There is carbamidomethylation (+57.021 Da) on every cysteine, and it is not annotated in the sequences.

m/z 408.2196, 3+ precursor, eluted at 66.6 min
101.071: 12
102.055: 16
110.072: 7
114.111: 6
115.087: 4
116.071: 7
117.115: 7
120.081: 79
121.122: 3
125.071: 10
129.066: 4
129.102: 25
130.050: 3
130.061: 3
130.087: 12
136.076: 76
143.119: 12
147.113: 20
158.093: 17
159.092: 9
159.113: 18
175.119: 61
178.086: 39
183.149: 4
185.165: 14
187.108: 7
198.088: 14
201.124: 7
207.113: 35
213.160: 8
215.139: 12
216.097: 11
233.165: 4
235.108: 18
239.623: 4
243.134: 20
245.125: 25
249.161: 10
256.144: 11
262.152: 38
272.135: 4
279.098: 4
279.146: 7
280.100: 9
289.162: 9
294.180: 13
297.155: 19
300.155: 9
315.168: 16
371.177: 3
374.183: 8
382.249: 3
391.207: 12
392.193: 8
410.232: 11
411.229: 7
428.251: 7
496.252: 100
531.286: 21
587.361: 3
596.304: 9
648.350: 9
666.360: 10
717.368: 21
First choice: QSVLEGLSFSR
Reliability: 99%
PTMs: none
Molecular formula: C53H87N15O18
Matched intensity: 61%
From protein: Constitutive coactivator of PPAR-gamma-like protein 1 (FAM120A, Q9NZB2)
Protein positions: 840-850
Ion assignments:
  175.119 y1 +R
  262.152 y2 +S
  496.252 y4 +SF
  666.360 y6 +GL
  216.097 b2 +QS
  315.168 b3 +V
  428.251 b4 +L
  158.093 y1-NH3
  245.125 y2-NH3
  391.207 y3-H2O
  392.193 y3-NH3
  239.623 y4-H2O^2+
  648.350 y6-H2O
  198.088 b2-H2O
  297.155 b3-H2O
  411.229 b4-NH3
  596.304 b6-H2O
  101.071 a1
  159.113 internal SV-CO
  185.165 internal VL-CO
  187.108 internal SV
  201.124 internal LS
  207.113 internal SF-CO
  213.160 internal VL
  215.139 internal LE-CO
  235.108 internal SF
  243.134 internal LE
  300.155 internal LEG
  102.055 imm E
  120.081 imm F

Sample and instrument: Organism of origin: Homo sapiens. The sample: material: kidney tissue; method: LC-MS/MS, Q Exactive HF. Proteins were subjected to digestion with trypsin. Fragmentation was done with HCD.